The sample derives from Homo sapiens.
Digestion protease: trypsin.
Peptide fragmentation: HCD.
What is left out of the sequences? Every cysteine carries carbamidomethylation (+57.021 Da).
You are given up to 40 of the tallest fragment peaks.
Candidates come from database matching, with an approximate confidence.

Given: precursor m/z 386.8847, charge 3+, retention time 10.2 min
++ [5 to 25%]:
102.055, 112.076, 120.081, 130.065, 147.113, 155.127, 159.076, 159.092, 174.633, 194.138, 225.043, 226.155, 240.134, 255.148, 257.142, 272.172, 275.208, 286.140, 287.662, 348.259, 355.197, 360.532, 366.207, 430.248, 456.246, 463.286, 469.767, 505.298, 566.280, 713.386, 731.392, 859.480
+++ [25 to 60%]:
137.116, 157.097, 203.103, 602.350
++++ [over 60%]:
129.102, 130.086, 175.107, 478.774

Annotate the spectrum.
y1-H2O (129.10); y1-NH3 (130.09); y8++ (478.77); a2 (175.11); y5 (602.35); b2 (203.10); imm. E (102.06); internal PK (226.16); internal PKE (355.20); y6 (731.39); y1 (147.11); y2 (275.21); y6-H2O (713.39); y7 (859.48); y4 (505.30); y7++ (430.25); y8-H2O++ (469.77); internal TPKE (456.25)

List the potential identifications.
1. TTPKEPTEKK | confident